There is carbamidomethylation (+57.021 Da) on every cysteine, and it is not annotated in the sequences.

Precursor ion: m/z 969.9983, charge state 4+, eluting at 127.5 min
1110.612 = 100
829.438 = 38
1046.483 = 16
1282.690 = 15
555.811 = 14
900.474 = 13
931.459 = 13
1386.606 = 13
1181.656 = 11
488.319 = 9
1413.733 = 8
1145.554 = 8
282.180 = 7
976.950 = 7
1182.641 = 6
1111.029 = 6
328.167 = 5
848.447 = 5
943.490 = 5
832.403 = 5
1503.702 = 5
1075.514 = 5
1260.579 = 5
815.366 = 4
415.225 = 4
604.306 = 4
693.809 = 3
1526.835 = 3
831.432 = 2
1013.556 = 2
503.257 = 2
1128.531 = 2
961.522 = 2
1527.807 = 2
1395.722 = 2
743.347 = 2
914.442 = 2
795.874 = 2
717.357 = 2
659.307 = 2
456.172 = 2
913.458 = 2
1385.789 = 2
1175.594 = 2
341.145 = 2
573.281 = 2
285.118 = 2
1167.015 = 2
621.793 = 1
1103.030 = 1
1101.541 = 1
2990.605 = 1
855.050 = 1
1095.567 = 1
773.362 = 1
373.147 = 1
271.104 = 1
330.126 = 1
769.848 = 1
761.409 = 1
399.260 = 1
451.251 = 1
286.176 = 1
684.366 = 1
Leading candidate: LQGGFTGGNVDVDGSVSSQFLTALLMTAPLAPEDTVIR - 0.90
Chemical formula: C170H274N44O57S | Intensity explained: 77% | Bonds covered: 16 of 37 | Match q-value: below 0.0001 | Source protein: 3-phosphoshikimate 1-carboxyvinyltransferase (aroA, P0A6D4) | Protein's organism: Escherichia coli | Residues whose order the peaks leave open: L1-F5, G7-V10, G14-V16, S17-L24, P32-D34, T35-R38
Fragment assignments:
1110.612: y(10)
829.438: y(7)
1046.483: b(11)
1282.690: y(12)
555.811: y(10)^2
900.474: y(8)
931.459: b(10)
1386.606: b(15)-H2O
1181.656: y(11)
488.319: y(4)
1413.733: y(13)
1145.554: b(12)
282.180: internal-APL
1503.702: b(16)
1260.579: b(13)
815.366: b(9)-NH3
415.225: y(7)^2
604.306: b(6)
1526.835: y(14)
1013.556: y(9)
503.257: b(5)
1128.531: b(12)-NH3
1395.722: y(13)-H2O
914.442: b(10)-NH3
913.458: b(10)-H2O
330.126: internal-DVD
399.260: internal-LTAL
286.176: internal-LTA

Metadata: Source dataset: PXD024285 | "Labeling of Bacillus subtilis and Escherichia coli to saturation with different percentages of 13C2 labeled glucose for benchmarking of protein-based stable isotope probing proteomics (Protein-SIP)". The study covers Escherichia coli and Bacillus subtilis subsp. subtilis 6051-HGW. Sample conditions: strain: K12; material: cells; medium: M9 minimal medium with glucose; treatment: glucose-2-13C labeling; dose: 0% 13C2 glucose (natural abundance). Proteolytic enzyme: trypsin. Acquisition details: instrument Q Exactive Plus, fragmentation HCD.